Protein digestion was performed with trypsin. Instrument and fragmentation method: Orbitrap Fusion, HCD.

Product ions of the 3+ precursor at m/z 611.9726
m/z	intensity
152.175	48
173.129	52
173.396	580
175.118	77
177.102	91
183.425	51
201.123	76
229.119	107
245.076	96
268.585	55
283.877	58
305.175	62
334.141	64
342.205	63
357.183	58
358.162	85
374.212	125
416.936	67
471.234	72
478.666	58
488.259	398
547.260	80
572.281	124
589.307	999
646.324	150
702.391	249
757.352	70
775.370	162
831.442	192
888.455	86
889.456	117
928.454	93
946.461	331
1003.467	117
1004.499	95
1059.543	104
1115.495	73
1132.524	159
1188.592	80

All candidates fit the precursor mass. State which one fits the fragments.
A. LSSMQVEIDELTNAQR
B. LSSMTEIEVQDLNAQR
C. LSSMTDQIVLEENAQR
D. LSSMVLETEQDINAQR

Candidate A: LSSMQVEIDELTNAQR. The number of matched b and y ions is 16 for A, 4 for B, 4 for C and 4 for D.

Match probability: 0.99
Peaks accounted for:
173.129	a2
175.118	y1
201.123	b2
229.119	int. VE
245.076	int. DE
342.205	int. VEI
357.183	y3-17
358.162	int. EID
374.212	y3
471.234	y4-17
488.259	y4
547.260	b5
572.281	y5-17
589.307	y5
646.324	b6
702.391	y6
757.352	b7-18
775.370	b7
831.442	y7
888.455	b8
928.454	y8-18
946.461	y8
1003.467	b9
1059.543	y9
1115.495	b10-17
1132.524	b10
1188.592	y10